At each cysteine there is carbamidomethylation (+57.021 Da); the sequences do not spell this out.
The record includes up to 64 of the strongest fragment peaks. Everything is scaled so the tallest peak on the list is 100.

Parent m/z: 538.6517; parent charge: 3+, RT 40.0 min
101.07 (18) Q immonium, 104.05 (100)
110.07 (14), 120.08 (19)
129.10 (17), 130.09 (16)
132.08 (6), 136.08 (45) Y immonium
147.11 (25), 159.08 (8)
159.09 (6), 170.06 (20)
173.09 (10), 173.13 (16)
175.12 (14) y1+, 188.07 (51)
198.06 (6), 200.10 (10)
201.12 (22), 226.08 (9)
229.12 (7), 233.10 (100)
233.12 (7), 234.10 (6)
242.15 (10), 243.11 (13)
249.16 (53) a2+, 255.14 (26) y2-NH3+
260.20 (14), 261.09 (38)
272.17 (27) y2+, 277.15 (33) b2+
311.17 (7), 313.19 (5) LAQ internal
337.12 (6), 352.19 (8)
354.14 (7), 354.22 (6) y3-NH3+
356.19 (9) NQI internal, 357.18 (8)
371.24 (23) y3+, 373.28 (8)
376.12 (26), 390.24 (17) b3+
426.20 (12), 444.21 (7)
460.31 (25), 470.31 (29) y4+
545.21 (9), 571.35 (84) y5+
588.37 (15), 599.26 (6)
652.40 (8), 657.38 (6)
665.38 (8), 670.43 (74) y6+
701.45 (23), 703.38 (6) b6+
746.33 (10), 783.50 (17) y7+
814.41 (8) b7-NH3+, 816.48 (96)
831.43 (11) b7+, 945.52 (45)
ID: LYLAQNQIVTVVPR
ID confidence: 99%
Modifications: none
Calculated mass: 1612.9301 Da
Mass error: +2.0 ppm
Share of listed intensity explained: 36%
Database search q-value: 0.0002
Measured neutral mass: 1612.933 Da
Likely interfering peptide: MEDLQSLLK [z=2] - y1+ 147.11, y2+ 260.20, b2+ 261.09, y3+ 373.28, b3+ 376.12, y4+ 460.31, y5+ 588.37, y6+ 701.45, y7+ 816.48, y8+ 945.52

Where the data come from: The biological material was derived from Salmo salar. Conditions of this sample: material: blood serum. Protease for the digest: trypsin. MS2 spectra: HCD, acquired on Q Exactive.